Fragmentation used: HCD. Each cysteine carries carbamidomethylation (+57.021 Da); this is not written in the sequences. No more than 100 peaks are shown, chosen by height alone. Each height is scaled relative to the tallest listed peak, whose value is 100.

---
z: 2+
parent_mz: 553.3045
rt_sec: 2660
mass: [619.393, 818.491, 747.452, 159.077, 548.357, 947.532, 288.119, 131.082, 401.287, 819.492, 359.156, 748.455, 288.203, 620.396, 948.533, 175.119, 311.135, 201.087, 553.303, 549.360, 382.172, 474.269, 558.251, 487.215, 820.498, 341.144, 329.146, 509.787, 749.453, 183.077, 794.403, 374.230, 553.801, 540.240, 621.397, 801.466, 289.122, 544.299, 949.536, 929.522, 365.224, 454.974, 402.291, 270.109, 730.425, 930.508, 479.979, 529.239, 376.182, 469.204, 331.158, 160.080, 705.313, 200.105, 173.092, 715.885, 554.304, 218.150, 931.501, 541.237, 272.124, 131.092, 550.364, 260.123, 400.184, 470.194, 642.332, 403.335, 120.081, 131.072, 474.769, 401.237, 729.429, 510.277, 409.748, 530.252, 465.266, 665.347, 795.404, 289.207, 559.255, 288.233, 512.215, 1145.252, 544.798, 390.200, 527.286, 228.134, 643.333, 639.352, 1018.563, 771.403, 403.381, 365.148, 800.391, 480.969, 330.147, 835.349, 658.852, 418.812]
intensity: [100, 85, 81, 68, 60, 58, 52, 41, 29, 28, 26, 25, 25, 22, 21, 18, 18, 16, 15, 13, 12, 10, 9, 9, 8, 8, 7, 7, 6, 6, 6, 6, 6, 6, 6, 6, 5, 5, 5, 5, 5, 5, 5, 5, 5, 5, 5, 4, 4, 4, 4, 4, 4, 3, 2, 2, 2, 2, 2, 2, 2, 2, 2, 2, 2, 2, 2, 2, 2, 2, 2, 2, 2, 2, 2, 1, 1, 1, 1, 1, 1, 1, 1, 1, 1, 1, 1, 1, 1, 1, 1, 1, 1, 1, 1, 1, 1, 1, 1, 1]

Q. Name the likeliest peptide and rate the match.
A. SAEAQAFLLR [very strong]

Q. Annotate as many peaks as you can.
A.
y1: 175.119
y2: 288.203
y3: 401.287
y4: 548.357
y5: 619.393
y6: 747.452
y6++: 374.230
y7: 818.491
y7++: 409.748
y8: 947.532
y8++: 474.269
y9: 1018.563
y9++: 509.787
b2: 159.077
b3: 288.119
b4: 359.156
b5: 487.215
b6: 558.251
y6-NH3: 730.425
y7-NH3: 801.466
y7-NH3++: 401.237
y8-H2O: 929.522
y8-NH3: 930.508
y8-H2O++: 465.266
b3-H2O: 270.109
b4-H2O: 341.144
b5-H2O: 469.204
b5-NH3: 470.194
b6-H2O: 540.240
b8-H2O: 800.391
a2: 131.082
a3: 260.123
prec-H2O++: 544.299
prec++: 553.303
int. AE-CO: 173.092
int. AE-H2O: 183.077
int. AQ: 200.105
int. AE: 201.087
int. AEA: 272.124
int. EAQ-H2O: 311.135
int. EAQ: 329.146
int. AEAQ: 400.184
imm(F): 120.081
b2 isotope: 160.080
b3 isotope: 289.122
y2 isotope: 289.207
int. EAQ isotope: 330.147
y3 isotope: 402.291
y8++ isotope: 474.769
prec-H2O++ isotope: 544.798
y4 isotope: 549.360
y4 2nd isotope: 550.364
prec++ isotope: 553.801
prec++ 2nd isotope: 554.304
b6 isotope: 559.255
y5 isotope: 620.396
y5 2nd isotope: 621.397
y6 isotope: 748.455
y6 2nd isotope: 749.453
y7 isotope: 819.492
y7 2nd isotope: 820.498
y8 isotope: 948.533
y8 2nd isotope: 949.536